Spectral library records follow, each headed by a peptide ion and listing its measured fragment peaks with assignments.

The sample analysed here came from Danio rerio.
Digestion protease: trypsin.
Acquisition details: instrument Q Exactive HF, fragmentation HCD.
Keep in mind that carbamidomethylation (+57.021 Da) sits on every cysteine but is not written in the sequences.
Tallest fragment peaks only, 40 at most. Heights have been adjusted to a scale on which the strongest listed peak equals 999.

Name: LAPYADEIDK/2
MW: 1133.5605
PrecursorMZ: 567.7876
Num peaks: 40
110.0720 155
120.0814 261
129.1028 616 y1-H2O
130.0871 151 y1-NH3
136.0759 341 Imm-Y
143.1183 375
147.1128 369 y1
157.1340 303 a2
171.1132 255
175.1192 209
184.0732 87
185.0930 166
185.1293 150 b2
185.1663 194
199.1817 131
201.1238 126
213.1392 364
213.1606 91
226.1194 85
227.1759 174
233.1292 437 internal-PY-CO
242.1499 118
261.1239 132 internal-PY
262.1404 168 y2
270.1816 101
341.2189 274
375.2282 121 y3
475.7279 999 y8^2
576.2330 106 internal-PYADE
619.2971 90 y5
659.3897 164
690.3309 550 y6
695.3322 107
766.3767 210
845.4423 101
853.4011 413 y7
865.4368 132
905.4245 93
950.4513 340 y8
963.4552 98
How sure: 99%

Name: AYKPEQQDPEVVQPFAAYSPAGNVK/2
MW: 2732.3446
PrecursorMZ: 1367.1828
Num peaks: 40
129.1026 325 y1-H2O
138.0556 161
204.0878 129
417.2469 116 y4
483.2208 103 internal-PEQQ
585.3366 690 y6
598.2469 518 internal-PEQQD
672.3703 429 y7
717.3586 98 b6
726.3467 108
835.4348 301 y8
845.4184 136 b7
906.4692 277 y9
960.4449 985 b8
977.5076 194 y10
1022.4805 99
1150.5394 156 b21-NH3^2
1186.0906 512 y22^2
1186.5702 415
1221.6281 968 y12
1242.5785 112
1250.1339 260 y23^2
1285.6163 201 b11
1332.6765 194 y13-NH3
1349.6851 339 y13
1350.6688 123
1358.6959 223
1359.1600 122
1384.6803 321 b12
1385.6625 122
1448.7657 263 y14
1449.7461 121
1512.7452 455 b13
1547.8213 104 y15
1773.9233 999 y17
1827.8586 109
1888.9581 162 y18
1889.9215 106
2061.9509 115
2148.9597 162
How sure: 99%